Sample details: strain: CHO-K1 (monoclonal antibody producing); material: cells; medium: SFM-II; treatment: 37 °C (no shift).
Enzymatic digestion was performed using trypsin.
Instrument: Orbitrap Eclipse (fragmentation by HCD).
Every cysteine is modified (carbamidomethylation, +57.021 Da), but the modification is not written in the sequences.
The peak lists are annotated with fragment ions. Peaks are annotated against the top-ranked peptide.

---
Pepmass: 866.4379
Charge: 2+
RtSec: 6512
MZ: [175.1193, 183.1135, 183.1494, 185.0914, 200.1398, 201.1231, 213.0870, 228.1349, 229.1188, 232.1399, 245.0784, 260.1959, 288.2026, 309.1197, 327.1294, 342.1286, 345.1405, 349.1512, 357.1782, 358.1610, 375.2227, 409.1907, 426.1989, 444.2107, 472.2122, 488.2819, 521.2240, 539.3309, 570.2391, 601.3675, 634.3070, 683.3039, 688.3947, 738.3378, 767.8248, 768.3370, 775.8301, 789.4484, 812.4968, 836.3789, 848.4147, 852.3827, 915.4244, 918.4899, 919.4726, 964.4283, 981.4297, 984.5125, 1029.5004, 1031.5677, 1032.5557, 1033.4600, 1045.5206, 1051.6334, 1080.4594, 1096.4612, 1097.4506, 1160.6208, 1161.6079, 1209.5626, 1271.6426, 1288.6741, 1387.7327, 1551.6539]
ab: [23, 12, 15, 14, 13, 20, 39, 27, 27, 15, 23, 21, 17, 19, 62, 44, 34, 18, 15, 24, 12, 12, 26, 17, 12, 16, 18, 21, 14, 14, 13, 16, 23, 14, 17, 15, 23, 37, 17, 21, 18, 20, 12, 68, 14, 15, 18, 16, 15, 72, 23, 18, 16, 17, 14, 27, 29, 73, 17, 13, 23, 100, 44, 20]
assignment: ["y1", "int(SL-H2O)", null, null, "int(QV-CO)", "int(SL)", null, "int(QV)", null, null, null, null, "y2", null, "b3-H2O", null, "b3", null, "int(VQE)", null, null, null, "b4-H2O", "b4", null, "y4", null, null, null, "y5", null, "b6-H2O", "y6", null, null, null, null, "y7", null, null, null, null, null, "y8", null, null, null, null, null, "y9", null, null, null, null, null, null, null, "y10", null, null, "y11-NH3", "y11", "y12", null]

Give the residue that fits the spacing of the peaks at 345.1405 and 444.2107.
Between the peaks lies a gap of 99.0702, matching valine (V), for which the residue mass is 99.0684.

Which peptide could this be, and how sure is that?
1. ESQVQELETSLAELR - firm, 99%
Probable co-eluting peptide: LDEYLNSPLPDEIDENSM[Oxidation]EDIK (3+), giving b2 229.12, y2 260.20, b3 358.16, y3 375.22, b4 521.22, b5 634.31, y6 738.34, y7 852.38, b9 1045.52